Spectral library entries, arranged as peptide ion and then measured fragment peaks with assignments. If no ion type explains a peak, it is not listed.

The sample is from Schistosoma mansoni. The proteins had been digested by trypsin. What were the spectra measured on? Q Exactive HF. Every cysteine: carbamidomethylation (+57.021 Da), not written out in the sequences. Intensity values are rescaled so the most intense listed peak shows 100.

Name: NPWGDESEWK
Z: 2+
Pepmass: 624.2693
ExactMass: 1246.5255
mz: [102.0549,129.1019,130.0860,147.1125,159.0913,184.1075,195.0761,212.1027,256.1438,284.1392,333.1913,381.1541,398.1819,549.2644,660.2994,793.3348,832.3464,850.3558,1019.4105,1036.4342]
intensity: [2,8,8,12,41,7,17,4,7,3,29,8,5,14,5,7,5,100,6,38]
ion: ["imm(E)","y1-H2O","y1-NH3","y1","imm(W)","a2","b2-NH3","b2","int(PW-CO)","int(PW)","y2","b3-NH3","b3","y4","y5-H2O","y6","y7-H2O","y7","y8-NH3","y8"]
P(correct): 99%

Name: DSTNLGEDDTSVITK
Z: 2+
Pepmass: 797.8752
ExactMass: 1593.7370
mz: [129.1016,130.0856,147.1126,175.0715,198.0870,200.1387,203.0657,216.0972,228.1334,230.1484,248.1600,286.1032,329.1811,361.2434,400.1457,401.1295,418.1571,460.3115,531.2402,547.3441,648.3910,763.4189,878.4443,1007.4858,1064.5050,1177.5920,1274.6130]
intensity: [10,5,8,3,4,7,8,12,7,2,16,16,2,14,10,2,8,3,6,5,11,4,22,14,100,20,5]
ion: ["y1-H2O","y1-NH3","y1","a2","int(TN-H2O)","int(NL-CO)","b2","int(TN)","int(NL)","y2-H2O","y2","b3-H2O","int(TNL)","y3","b4-H2O","b4-NH3","b4","y4","b5","y5","y6","y7","y8","y9","y10","y11","y12-NH3"]
P(correct): 99%

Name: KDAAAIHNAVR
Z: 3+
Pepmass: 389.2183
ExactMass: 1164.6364
mz: [84.0811,86.0966,110.0713,143.0809,158.0924,159.0759,175.1186,186.0865,187.0711,214.1176,226.1179,244.1282,252.1083,257.1606,258.1080,274.1865,298.6663,315.1654,329.1451,345.2238,369.1736,440.2131,442.2381,457.2396,459.2663,570.3229,579.2983,596.3248,709.4073,780.4431,851.4828]
intensity: [100,37,50,2,3,9,17,2,15,3,3,2,2,2,19,7,3,1,10,12,2,6,2,4,48,6,4,66,21,24,6]
ion: ["imm(K-NH3)","imm(L/I)","imm(H)","int(AA)","y1-NH3","int(DA-CO)","y1","int(NA)","int(DA)","int(AAA)","b2-H2O","b2","int(HN)","y2-NH3","int(DAA)","y2","y5++","b3","int(DAAA)","y3","b4-NH3","b5-NH3","y4-NH3","b5","y4","b6","y5-NH3","y5","y6","y7","y8"]
P(correct): 99%

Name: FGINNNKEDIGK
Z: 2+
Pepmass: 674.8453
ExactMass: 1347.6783
mz: [120.0807,129.1021,130.0856,147.1126,186.1230,204.1340,205.0968,317.2174,803.4241,1031.5059]
intensity: [60,72,20,16,14,100,18,53,24,31]
ion: ["imm(F)","y1-H2O","y1-NH3","y1","y2-H2O","y2","b2","y3","y7","y9"]
P(correct): 99%